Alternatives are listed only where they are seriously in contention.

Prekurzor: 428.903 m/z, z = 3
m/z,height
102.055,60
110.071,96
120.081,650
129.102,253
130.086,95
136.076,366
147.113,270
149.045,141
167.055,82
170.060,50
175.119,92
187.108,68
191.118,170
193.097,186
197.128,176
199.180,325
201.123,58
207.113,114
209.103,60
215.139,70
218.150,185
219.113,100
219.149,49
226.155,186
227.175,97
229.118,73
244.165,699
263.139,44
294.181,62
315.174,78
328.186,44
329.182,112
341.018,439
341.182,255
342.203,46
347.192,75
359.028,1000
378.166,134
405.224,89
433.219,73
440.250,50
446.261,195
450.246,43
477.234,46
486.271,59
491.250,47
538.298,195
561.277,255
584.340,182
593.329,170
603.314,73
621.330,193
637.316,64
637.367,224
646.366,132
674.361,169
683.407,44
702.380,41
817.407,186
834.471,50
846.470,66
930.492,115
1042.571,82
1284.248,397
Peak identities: 147.11 (y1) | 218.15 (y2) | 347.19 (y3) | 446.26 (y4) | 593.33 (y5) | 834.47 (y7) | 486.27 (y8(2+)) | 1042.57 (y9) | 129.10 (y1-18) | 130.09 (y1-17) | 201.12 (y2-17) | 329.18 (y3-18) | 433.22 (b4-18) | 561.28 (b5-18) | 674.36 (b6-18) | 102.06 (a1) | 215.14 (a2) | 450.25 (internal LAHQ) | 110.07 (imm(H)) | 120.08 (imm(F))
Suggested sequence: ELAHQIFVEAK - 0.99
Mods: none
Theoretical neutral mass: 1283.6874 Da
Intensity explained: 29%
Neutral mass: 1283.687 Da
Order not fixed by the main ion series: E1-L2, Q5-I6

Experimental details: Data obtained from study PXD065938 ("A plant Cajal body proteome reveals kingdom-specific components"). The sample was obtained from Nicotiana benthamiana. Recorded for this sample: material: leaf nuclear fractions and isolated Cajal bodies; extract: fluorescence-activated sorted nuclei and particles, crosslink reversed; method: label-free, Orbitrap Exploris 480, top20 HCD; pooled peak list. The proteins had been digested by trypsin. Peaks come from MaxQuant's processed lists, in which most multiply charged fragments are given as 1+.